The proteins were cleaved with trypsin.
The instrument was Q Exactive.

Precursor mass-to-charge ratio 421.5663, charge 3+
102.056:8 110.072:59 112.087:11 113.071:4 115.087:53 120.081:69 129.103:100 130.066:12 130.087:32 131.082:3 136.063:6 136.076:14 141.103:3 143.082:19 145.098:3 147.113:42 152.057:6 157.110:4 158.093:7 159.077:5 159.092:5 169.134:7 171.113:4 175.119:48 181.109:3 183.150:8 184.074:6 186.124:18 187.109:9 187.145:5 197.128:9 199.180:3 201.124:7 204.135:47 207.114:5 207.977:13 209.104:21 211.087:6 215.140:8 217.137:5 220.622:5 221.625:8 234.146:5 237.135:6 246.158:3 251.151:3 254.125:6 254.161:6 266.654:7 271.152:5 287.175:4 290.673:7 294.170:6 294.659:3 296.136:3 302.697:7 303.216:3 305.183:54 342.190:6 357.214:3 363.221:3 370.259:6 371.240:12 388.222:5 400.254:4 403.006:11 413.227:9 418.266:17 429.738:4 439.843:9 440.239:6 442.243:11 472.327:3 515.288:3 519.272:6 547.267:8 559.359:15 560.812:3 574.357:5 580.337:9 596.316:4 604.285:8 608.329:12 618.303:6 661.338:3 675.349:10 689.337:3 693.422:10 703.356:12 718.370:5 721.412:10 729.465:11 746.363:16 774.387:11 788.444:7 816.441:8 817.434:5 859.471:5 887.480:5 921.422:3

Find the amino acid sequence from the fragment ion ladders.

For precursor m/z 421.5663 and charge 3+: neutral mass 1261.677 Da.

y series (read from the C-terminus; start 19.018, water plus a proton):
y1 147.113: +128.095 = K
y2 204.135: +57.022 = G
y3 305.183: +101.048 = T
y4 418.266: +113.083 = L/I
y? 574.357: +156.091 = possibly R, or G + V
From the last y ion up to MH+: 688.33 = unidentified residues

b ladder as read from the N-terminus, with a proton (1.007) as the base:
b2 143.082: +142.075 = possibly A + A
b4 413.227: +270.145 = possibly N + R
b6 689.337: +276.110 = possibly E + F
b7 746.363: +57.026 = G

Given the precursor mass, the b ion at 746.363 and the y ion at 418.266 break bonds that are 99.06 apart: V

Reading, N- to C-terminus: <142.075><270.145><276.110>GVLTGK (unresolved stretches are given as masses). L = Leu or Ile.

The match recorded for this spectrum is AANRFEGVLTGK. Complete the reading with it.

142.075: AA, 142.074 by calculation
270.145: NR, 270.144 by calculation
276.110: FE, 276.111 by calculation
Peptide mass: 1261.678 Da (calculated).

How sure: 99%
Matched peaks: {"147.113": "y1", "204.135": "y2", "305.183": "y3", "418.266": "y4", "574.357": "y6", "560.812": "y10^2", "143.082": "b2", "413.227": "b4", "207.114": "b4^2", "689.337": "b6", "746.363": "b7", "129.103": "y1-H2O", "130.087": "y1-NH3", "186.124": "y2-H2O", "187.109": "y2-NH3", "287.175": "y3-H2O", "400.254": "y4-H2O", "201.124": "y4-NH3^2", "115.087": "a2", "718.370": "a7", "342.190": "int. ANR", "547.267": "int. NRFE", "102.056": "immonium E", "112.087": "immonium R-NH3", "120.081": "immonium F"}